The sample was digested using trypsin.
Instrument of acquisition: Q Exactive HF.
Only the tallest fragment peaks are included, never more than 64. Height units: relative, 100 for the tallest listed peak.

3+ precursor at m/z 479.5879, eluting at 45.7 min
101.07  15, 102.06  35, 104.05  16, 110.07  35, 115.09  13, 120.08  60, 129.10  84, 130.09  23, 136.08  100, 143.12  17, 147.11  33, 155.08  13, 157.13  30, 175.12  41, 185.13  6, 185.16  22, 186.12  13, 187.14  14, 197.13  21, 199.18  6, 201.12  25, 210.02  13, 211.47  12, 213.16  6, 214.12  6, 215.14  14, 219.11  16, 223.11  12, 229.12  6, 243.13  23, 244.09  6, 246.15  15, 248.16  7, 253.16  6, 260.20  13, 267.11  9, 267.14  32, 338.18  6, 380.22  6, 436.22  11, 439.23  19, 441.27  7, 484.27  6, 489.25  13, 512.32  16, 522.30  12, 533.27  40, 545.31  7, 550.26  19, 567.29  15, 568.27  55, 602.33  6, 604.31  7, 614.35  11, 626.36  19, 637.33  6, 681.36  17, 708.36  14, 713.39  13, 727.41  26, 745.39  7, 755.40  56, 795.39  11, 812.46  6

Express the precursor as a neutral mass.
With 1.00728 as the proton mass, (m/z − 1.00728) × 3 = 1435.742 Da.

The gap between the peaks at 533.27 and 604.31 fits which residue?
Observed difference: 71.04. Matching residue: alanine (A). Residue mass: 71.04.

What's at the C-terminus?
Lysine, K.

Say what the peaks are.
y1+: 147.11
y2+: 248.16
y4+: 436.22
y5+: 533.27
y5++: 267.14
y6+: 604.31
y7++: 338.18
y1-H2O+: 129.10
y1-NH3+: 130.09
a1+: 102.06
imm M: 104.05
imm Y: 136.08

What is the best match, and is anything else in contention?
EYKVELAAPGMTK
Assignment confidence: very high

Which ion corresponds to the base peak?
m/z 136.08 represents imm Y, namely the immonium ion of tyrosine.

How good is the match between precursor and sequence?
The theoretical m/z is 479.5866, which gives an error of +2.6 ppm.

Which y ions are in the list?
y1, y2, y4, y5, y6 and y7.